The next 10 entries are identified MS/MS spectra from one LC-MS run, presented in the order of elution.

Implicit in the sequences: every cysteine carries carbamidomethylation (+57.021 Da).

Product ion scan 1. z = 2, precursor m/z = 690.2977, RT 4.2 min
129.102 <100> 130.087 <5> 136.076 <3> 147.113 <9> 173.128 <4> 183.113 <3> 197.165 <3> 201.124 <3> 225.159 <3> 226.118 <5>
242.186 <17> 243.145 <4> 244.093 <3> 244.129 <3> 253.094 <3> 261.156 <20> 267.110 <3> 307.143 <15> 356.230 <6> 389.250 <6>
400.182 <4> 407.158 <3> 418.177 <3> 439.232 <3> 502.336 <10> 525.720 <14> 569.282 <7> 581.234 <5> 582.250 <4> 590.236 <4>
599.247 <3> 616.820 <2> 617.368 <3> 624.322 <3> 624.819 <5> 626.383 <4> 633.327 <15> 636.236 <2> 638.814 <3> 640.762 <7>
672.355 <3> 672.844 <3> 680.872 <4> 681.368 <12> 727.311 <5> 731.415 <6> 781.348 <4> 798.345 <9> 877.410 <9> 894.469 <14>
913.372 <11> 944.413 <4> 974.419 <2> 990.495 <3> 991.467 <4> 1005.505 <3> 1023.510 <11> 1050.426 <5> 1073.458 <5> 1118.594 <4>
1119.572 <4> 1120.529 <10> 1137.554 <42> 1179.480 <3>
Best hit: VTEHDAGAYECK (near certain)
Modifications: only the fixed ones; Mass error: -1.1 ppm
What each peak is: y1+ (147.113), y2+ (307.143), y4+ (599.247), y6+ (727.311), y7+ (798.345), y8+ (913.372), y9+ (1050.426), y9++ (525.720), y10+ (1179.480), y10++ (590.236), y11++ (640.762), b2+ (201.124), b5+ (582.250), b8+ (781.348), b9+ (944.413), b10+ (1073.458), y1-H2O+ (129.102), y1-NH3+ (130.087), y3-H2O+ (418.177), y4-H2O+ (581.234), b2-H2O+ (183.113), a2+ (173.128), internal DAG (244.093), immonium Y (136.076)
Looks chimeric with: LKNEYNDLKNK/2 at m/z 689.87, with b2+ (242.186), y2+ (261.156), b3+ (356.230), y3+ (389.250), y4+ (502.336), b7+ (877.410), y7+ (894.469), b8+ (990.495), y8+ (1023.510), y9+ (1137.554)

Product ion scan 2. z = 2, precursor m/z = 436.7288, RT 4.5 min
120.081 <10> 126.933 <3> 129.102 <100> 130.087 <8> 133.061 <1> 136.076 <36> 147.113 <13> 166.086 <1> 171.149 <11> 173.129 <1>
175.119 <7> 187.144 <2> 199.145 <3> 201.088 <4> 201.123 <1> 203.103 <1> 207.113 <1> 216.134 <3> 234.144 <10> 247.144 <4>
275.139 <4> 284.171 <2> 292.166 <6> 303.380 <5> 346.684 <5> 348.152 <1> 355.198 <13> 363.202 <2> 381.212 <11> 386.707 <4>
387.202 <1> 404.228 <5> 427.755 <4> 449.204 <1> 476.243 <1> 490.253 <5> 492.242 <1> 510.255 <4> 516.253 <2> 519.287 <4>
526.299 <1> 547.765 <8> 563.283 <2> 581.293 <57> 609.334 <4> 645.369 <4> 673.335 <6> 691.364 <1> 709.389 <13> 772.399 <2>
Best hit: YKAEFSK (near certain)
Modifications: none; Mass error: -1.1 ppm
What each peak is: y1+ (147.113), y2+ (234.144), y3+ (381.212), y4+ (510.255), y5+ (581.293), y6+ (709.389), y6++ (355.198), b2+ (292.166), b3+ (363.202), b4+ (492.242), y1-H2O+ (129.102), y1-NH3+ (130.087), y2-H2O+ (216.134), y5-H2O+ (563.283), y6-NH3++ (346.684), b2-NH3+ (275.139), internal AE (201.088), internal AEF (348.152), immonium F (120.081), immonium Y (136.076)

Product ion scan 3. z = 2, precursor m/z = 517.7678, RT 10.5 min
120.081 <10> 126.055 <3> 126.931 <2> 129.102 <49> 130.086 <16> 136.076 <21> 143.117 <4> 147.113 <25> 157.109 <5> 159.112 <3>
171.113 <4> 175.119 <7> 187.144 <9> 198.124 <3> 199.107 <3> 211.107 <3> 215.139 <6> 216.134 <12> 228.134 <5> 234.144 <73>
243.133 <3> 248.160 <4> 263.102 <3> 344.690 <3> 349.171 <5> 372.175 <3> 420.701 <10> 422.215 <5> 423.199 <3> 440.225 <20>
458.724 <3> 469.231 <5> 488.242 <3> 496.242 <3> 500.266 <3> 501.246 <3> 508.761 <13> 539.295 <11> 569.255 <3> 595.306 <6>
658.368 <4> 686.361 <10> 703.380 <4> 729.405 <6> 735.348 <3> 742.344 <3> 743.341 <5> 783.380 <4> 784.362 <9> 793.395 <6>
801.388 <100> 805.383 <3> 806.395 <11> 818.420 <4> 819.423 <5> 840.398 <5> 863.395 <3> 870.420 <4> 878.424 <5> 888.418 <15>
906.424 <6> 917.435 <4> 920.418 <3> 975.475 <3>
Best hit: RPADVFDSK (near certain)
Modifications: none; Mass error: +1.7 ppm
What each peak is: y1+ (147.113), y2+ (234.144), y3+ (349.171), y4+ (496.242), y5+ (595.306), y8+ (878.424), b4+ (440.225), b5+ (539.295), b6+ (686.361), b7+ (801.388), b8+ (888.418), y1-H2O+ (129.102), y1-NH3+ (130.086), y2-H2O+ (216.134), b4-H2O+ (422.215), b4-NH3+ (423.199), b7-H2O+ (783.380), b7-NH3+ (784.362), a6+ (658.368), parent-H2O++ (508.761), internal FD (263.102), immonium F (120.081)

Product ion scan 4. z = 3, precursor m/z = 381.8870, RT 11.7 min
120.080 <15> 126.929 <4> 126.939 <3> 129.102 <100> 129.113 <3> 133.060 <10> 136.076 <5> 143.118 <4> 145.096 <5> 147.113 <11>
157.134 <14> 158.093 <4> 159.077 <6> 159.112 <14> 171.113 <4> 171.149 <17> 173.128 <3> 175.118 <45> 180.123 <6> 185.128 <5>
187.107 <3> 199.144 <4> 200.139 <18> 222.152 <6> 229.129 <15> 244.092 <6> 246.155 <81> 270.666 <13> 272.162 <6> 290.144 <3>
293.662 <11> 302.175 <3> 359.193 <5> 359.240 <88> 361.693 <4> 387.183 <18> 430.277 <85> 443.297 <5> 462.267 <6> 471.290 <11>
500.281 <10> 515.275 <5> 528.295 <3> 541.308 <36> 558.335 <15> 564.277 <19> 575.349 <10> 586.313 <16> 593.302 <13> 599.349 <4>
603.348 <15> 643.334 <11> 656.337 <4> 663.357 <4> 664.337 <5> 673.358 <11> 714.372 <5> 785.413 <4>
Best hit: AKTGLDQAIAR (near certain)
Modifications: none; Mass error: -1.4 ppm
What each peak is: y1+ (175.118), y2+ (246.155), y3+ (359.240), y3++ (180.123), y4+ (430.277), y5+ (558.335), y6+ (673.358), b2+ (200.139), b5+ (471.290), b6+ (586.313), b6++ (293.662), b7+ (714.372), b8+ (785.413), y1-NH3+ (158.093), y2-NH3+ (229.129), y5-NH3+ (541.308), y6-NH3+ (656.337), y10-NH3++ (528.295), a5+ (443.297), internal GL-CO (143.118), internal AI-CO (157.134), internal TG (159.077), internal GL (171.113), internal AI (185.128), internal DQ (244.092), internal TGL (272.162), internal TGLD (387.183), immonium R (129.113)

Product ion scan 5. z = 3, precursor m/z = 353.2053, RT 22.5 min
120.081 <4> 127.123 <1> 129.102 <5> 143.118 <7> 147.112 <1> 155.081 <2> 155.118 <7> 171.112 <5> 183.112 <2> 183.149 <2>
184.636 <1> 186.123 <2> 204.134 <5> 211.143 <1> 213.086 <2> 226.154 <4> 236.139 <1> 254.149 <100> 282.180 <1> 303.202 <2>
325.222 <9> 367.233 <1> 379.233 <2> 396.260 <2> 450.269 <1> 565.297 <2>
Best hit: GKPLPDFVGK (very likely)
Modifications: none; Mass error: -2.6 ppm
What each peak is: y1+ (147.112), y2+ (204.134), y3+ (303.202), y4+ (450.269), y5+ (565.297), b2+ (186.123), b4+ (396.260), y1-H2O+ (129.102), b4-NH3+ (379.233), immonium F (120.081)

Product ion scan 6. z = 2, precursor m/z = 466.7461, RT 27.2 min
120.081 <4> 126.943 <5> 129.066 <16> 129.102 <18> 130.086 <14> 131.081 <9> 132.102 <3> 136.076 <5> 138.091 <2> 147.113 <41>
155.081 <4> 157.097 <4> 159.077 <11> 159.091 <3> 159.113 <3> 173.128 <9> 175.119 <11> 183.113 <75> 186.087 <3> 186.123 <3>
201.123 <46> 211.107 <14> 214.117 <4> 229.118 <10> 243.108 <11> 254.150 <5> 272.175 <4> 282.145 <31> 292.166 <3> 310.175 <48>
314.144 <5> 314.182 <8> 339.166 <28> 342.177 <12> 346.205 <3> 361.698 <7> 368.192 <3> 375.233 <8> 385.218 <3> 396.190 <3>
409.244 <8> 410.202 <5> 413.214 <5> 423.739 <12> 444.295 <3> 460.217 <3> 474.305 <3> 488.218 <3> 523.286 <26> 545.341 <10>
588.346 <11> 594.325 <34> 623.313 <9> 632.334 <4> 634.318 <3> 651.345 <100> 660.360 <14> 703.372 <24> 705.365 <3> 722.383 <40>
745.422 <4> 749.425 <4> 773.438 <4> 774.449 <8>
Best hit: (-17.03)-QVAGANVYK (near certain)
Modifications: cyclisation to pyroglutamate on the N-terminus; Mass error: +1.4 ppm
What each peak is: y1+ (147.113), y2+ (310.175), y3+ (409.244), y4+ (523.286), y5+ (594.325), y6+ (651.345), y7+ (722.383), y7++ (361.698), b2+ (211.107), b3+ (282.145), b4+ (339.166), b5+ (410.202), b7+ (623.313), y1-H2O+ (129.102), y1-NH3+ (130.086), y2-H2O+ (292.166), y6-NH3+ (634.318), a2+ (183.113), a3+ (254.150), internal AG (129.066), internal AN (186.087), internal NV-CO (186.123), internal NV (214.117), internal GAN (243.108), internal AGAN (314.144), internal GANV (342.177), immonium Y (136.076)

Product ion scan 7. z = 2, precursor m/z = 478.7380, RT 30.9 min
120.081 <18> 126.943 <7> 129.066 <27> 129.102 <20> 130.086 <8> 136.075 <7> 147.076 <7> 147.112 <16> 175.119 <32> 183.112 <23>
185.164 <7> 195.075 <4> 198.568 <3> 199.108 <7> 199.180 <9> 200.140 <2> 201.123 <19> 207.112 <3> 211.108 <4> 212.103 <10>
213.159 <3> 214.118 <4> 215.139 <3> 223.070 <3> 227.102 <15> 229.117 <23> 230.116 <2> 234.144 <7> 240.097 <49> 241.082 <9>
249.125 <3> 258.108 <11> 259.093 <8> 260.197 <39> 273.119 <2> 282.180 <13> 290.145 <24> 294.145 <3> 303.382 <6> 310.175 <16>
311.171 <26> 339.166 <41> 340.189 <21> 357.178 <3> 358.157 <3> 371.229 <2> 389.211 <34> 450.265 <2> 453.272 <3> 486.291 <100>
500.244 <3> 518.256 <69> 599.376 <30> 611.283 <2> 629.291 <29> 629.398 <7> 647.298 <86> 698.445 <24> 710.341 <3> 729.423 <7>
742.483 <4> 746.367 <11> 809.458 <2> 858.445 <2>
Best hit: (-17.03)-QVVEEVDR (near certain)
Modifications: cyclisation to pyroglutamate on the N-terminus; Mass error: +0.4 ppm
What each peak is: y1+ (175.119), y2+ (290.145), y3+ (389.211), y4+ (518.256), y5+ (647.298), y6+ (746.367), b2+ (211.108), b3+ (310.175), y2-NH3+ (273.119), y4-H2O+ (500.244), y5-H2O+ (629.291), a2+ (183.112), a3+ (282.180), internal VEE (358.157)

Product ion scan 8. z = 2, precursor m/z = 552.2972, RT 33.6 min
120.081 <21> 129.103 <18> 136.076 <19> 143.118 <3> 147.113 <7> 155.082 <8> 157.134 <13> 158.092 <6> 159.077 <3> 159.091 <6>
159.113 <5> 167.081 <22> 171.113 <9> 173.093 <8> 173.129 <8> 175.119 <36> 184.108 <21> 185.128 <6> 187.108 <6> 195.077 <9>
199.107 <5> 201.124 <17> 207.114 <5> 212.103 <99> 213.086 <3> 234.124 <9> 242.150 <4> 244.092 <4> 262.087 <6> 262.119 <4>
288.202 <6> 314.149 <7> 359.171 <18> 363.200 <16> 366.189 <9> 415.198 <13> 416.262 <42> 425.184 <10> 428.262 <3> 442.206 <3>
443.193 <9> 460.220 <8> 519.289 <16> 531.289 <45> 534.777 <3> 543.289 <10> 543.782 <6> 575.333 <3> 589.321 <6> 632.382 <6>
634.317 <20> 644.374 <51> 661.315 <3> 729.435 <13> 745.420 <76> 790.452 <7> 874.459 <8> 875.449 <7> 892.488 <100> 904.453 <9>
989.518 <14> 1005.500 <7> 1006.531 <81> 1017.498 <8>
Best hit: PNFTIDQIR (near certain)
Modifications: none; Mass error: +2.5 ppm
What each peak is: y1+ (175.119), y2+ (288.202), y3+ (416.262), y4+ (531.289), y5+ (644.374), y6+ (745.420), y7+ (892.488), y8+ (1006.531), b2+ (212.103), b3+ (359.171), b4+ (460.220), y1-NH3+ (158.092), b2-NH3+ (195.077), b4-H2O+ (442.206), b4-NH3+ (443.193), a2+ (184.108), parent-H2O++ (543.289), parent-NH3++ (543.782), internal NF-CO (234.124), internal QI (242.150), internal DQ (244.092), internal NF (262.119), immonium F (120.081)

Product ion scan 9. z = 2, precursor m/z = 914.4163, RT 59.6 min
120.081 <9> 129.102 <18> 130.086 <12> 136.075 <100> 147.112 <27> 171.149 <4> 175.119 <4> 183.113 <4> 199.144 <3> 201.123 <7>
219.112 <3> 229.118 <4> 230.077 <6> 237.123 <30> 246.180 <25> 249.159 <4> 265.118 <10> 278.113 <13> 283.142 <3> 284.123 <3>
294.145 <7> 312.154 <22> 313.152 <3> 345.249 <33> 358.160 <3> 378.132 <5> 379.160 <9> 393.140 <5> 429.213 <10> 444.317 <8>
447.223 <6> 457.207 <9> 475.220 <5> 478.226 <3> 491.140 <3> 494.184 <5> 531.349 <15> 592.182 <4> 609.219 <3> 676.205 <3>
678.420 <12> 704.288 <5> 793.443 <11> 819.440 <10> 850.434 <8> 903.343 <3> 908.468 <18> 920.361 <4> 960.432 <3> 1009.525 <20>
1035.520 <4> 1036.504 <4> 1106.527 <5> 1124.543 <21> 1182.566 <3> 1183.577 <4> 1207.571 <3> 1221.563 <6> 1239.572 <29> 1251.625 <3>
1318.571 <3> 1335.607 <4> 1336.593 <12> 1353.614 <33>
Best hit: (-17.03)-QVTYNDDTDDFSVVVK (near certain)
Modifications: cyclisation to pyroglutamate on the N-terminus; Mass error: -1.6 ppm
What each peak is: y1+ (147.112), y2+ (246.180), y3+ (345.249), y4+ (444.317), y5+ (531.349), y6+ (678.420), y7+ (793.443), y8+ (908.468), y9+ (1009.525), y10+ (1124.543), y11+ (1239.572), y12+ (1353.614), b3+ (312.154), b4+ (475.220), b6+ (704.288), b8+ (920.361), y1-H2O+ (129.102), y1-NH3+ (130.086), y10-H2O+ (1106.527), y11-H2O+ (1221.563), y12-H2O+ (1335.607), y12-NH3+ (1336.593), b3-H2O+ (294.145), b4-H2O+ (457.207), b8-NH3+ (903.343), a2+ (183.113), a4+ (447.223), internal VV-CO (171.149), internal VV (199.144), internal VT (201.123), internal ND (230.077), internal TY-CO (237.123), internal TY (265.118), internal YN (278.113), internal DDF (378.132), internal TYN (379.160), internal YND (393.140), internal VTYN (478.226), internal TYND (494.184), immonium F (120.081), immonium Y (136.075)

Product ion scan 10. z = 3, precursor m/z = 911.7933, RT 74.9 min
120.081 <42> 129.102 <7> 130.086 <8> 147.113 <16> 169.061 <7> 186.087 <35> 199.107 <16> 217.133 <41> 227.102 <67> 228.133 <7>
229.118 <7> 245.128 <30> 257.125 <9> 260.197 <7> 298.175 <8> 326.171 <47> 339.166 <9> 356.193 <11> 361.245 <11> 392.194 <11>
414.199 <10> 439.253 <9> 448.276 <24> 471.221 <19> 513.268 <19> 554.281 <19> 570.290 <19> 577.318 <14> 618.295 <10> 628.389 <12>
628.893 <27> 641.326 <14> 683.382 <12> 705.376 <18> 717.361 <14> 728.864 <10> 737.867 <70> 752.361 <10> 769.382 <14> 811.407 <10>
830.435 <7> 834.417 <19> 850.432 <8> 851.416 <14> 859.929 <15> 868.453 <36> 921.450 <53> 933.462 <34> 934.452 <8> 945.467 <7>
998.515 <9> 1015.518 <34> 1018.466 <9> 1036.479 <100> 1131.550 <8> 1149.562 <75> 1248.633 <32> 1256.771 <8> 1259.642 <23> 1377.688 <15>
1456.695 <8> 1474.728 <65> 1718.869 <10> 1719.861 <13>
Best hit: GQLDVQQVFPFPEVLDSEQESTLK (near certain)
Modifications: none; Mass error: +1.3 ppm
What each peak is: y1+ (147.113), y2+ (260.197), y3+ (361.245), y4+ (448.276), y5+ (577.318), y6+ (705.376), y7+ (834.417), y8+ (921.450), y9+ (1036.479), y10+ (1149.562), y11+ (1248.633), y13+ (1474.728), y13++ (737.867), y14++ (811.407), y15++ (859.929), y16++ (933.462), b2+ (186.087), b4+ (414.199), b5+ (513.268), b6+ (641.326), b7+ (769.382), b8+ (868.453), b9+ (1015.518), b11+ (1259.642), y1-H2O+ (129.102), y1-NH3+ (130.086), y9-H2O+ (1018.466), y10-H2O+ (1131.550), y13-H2O++ (728.864), b2-NH3+ (169.061), b7-NH3+ (752.361), internal PE-CO (199.107), internal FP-CO (217.133), internal PE (227.102), internal VQ (228.133), internal LD (229.118), internal FP (245.128), internal QQ (257.125), internal PEV (326.171), internal VQQ (356.193), internal FPF (392.194), internal PEVL (439.253), internal DVQQ (471.221), internal PEVLD (554.281), internal PFPEV (570.290), immonium F (120.081)

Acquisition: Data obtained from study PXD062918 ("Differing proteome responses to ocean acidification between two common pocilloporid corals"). Species: Stylophora pistillata. The study asks how two pocilloporid corals, Stylophora pistillata and Pocillopora damicornis, adjust their proteomes to ocean acidification. Colonies were kept for about two months in seawater at control (~480 ppm), moderate (~940 ppm) or high (~2800 ppm) pCO2, and whole-body tissue was analysed by label-free quantitative proteomics with three or more replicates per species and treatment. Tissue lysed in 5% SDS buffer with grinding and sonication, reduced (DTT), alkylated (IAA), ethanol-precipitated, digested with trypsin, C18 SPE desalted; label-free LC-MS/MS on Q Exactive HF (P. damicornis) and Orbitrap Fusion Lumos. Conditions of this sample: material: whole body tissue; treatment: seawater pCO2 ~940 ppm; time: 62 days; medium: seawater at 28 C; method: Q Exactive HF, label-free. Proteolysis: trypsin. Peptide fragmentation: HCD.